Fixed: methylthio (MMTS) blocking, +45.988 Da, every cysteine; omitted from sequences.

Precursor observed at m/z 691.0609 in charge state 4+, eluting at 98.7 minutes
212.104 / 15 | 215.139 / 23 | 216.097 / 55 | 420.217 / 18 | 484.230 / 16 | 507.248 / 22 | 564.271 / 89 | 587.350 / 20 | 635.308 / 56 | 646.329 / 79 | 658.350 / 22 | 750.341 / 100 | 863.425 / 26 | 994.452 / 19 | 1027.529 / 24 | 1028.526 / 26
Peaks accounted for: b2 (216.10) | y4 (420.22) | y5 (507.25) | y6 (564.27) | y7 (635.31) | y8 (750.34) | y9 (863.43) | y10 (994.45)
Peptide: SQTSQTCSEEHKYVIMIDAGSTGSR
Confidence in the match: 90%
Mods: only the fixed ones
Calculated mass: 2760.2153 Da
Intensity explained: 63%
Backbone bonds with an ion: 8 of 24
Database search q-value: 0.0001
Protein: Guanosine-diphosphatase (GDA1, P32621)
Location: 81-105
Protein's organism: Saccharomyces cerevisiae
Precursor neutral mass: 2760.214 Da
Order taken from the database: S1-Q2, T3-I15, T22-R25

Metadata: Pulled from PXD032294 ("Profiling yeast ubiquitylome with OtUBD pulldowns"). Taxon: Saccharomyces cerevisiae. Recorded for this sample: material: whole cell lysate, affinity pulldown eluate; medium: YPD; time: mid-exponential phase. Protease: trypsin. These spectra were measured on Q Exactive.